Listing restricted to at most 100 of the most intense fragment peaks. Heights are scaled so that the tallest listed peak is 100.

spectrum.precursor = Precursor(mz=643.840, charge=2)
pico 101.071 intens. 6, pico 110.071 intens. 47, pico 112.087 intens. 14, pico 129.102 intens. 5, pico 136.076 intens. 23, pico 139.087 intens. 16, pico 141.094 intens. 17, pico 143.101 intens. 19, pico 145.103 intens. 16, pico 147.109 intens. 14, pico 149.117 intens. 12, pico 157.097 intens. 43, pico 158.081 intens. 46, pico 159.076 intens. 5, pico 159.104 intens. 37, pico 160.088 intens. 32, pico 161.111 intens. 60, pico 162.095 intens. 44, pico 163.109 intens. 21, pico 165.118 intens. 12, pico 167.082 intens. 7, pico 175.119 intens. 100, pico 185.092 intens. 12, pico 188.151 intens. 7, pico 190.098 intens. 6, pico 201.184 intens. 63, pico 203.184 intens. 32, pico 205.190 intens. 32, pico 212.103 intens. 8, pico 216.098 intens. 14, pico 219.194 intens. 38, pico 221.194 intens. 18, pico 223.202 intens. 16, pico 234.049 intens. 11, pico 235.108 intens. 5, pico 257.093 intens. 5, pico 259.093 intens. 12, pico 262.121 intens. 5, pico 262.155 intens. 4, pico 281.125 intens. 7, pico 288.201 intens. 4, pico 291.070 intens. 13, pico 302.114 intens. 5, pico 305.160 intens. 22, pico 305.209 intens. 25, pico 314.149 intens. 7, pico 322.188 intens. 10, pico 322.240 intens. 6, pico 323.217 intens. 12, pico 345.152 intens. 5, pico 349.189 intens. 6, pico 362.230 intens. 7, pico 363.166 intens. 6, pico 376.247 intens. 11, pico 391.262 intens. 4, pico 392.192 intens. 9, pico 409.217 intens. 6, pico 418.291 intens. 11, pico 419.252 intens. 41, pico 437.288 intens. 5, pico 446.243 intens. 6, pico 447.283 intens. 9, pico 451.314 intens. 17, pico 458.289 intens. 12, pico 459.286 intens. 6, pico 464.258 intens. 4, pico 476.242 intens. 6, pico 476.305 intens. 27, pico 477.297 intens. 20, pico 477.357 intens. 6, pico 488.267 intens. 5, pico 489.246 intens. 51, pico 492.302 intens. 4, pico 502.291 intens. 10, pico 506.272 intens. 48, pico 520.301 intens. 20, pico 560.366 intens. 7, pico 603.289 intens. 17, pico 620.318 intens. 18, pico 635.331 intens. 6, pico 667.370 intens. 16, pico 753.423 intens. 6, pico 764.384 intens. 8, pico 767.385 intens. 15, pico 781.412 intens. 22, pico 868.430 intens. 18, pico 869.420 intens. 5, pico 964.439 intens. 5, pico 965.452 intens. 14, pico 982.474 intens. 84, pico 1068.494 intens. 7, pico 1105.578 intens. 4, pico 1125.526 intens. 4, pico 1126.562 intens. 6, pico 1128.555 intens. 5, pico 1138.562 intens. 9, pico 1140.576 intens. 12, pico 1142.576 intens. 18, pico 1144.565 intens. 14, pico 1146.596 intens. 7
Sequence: [+304.2054]-NTFNPSFR
Estimated confidence: 99%
Chemical formula: C51[13C]7H87N16[15N]O16 | Theoretical neutral mass: 1285.6722 Da | Matched intensity: 28% | Cleavages seen: 7 of 7 | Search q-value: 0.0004 | Taxon: Phaeodactylum tricornutum
Peak annotations:
m/z 175.119: y1
m/z 322.188: y2
m/z 409.217: y3
m/z 506.272: y4
m/z 620.318: y5
m/z 767.385: y6
m/z 868.430: y7
m/z 419.252: b1
m/z 520.301: b2
m/z 667.370: b3
m/z 781.412: b4
m/z 305.160: y2-17
m/z 392.192: y3-17
m/z 488.267: y4-18
m/z 489.246: y4-17
m/z 603.289: y5-17
m/z 502.291: b2-18
m/z 764.384: b4-17
m/z 391.262: a1
m/z 492.302: a2
m/z 753.423: a4
m/z 635.331: precursor-17^2+
m/z 363.166: int TFN
m/z 112.087: imm. R-17

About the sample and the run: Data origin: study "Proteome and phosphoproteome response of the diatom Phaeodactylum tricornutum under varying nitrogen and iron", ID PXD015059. The sample was obtained from Phaeodactylum tricornutum. Conditions of this sample: material: cells. Cleavage enzyme: trypsin. Spectrometer: LTQ Orbitrap Velos.